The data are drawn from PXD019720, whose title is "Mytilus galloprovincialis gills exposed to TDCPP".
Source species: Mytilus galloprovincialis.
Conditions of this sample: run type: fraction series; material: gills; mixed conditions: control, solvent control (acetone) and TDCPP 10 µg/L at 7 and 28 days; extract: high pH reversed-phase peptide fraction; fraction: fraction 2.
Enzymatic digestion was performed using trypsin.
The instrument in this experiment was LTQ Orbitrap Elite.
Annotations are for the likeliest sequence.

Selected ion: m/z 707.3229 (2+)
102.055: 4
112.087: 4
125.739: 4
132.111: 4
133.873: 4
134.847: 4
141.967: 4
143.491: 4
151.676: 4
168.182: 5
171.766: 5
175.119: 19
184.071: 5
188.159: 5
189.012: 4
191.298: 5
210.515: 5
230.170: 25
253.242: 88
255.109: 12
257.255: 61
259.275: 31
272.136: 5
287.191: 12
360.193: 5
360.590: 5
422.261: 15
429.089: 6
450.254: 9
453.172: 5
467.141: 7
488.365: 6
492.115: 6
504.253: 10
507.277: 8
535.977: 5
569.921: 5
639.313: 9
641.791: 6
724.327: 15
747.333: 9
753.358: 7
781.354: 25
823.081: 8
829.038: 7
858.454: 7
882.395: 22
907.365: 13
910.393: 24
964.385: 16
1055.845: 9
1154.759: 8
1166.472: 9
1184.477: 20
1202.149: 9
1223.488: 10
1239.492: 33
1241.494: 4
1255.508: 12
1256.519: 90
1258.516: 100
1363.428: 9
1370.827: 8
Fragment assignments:
102.055,immonium E
112.087,immonium R-NH3
175.119,y1
230.170,cleaved tag
272.136,y2-NH3
287.191,b1
422.261,a2
450.254,b2
504.253,y4
507.277,b3
724.327,b5
747.333,y7
753.358,a6
781.354,b6
882.395,a7
907.365,y8
910.393,b7
964.385,y9
Proposed sequence: [TMT6plex]-GYGC[Carbamidomethyl]GGETNNR (confidence 99%)
Modifications: a TMT 6/10/11-plex tag on the N-terminus and carbamidomethylation on C4
Elemental formula: C53[13C]4H89N18[15N]O21S
Calculated mass: 1412.6306 Da
Precursor error: +0.5 ppm
Cleavages seen: 8 of 10
Protein match: MAM domain-containing protein (MGAL_10B081877, A0A8B6DC97)
Residues: 206-216
Organism: Mytilus galloprovincialis
Stretches of unproven order: T8-N10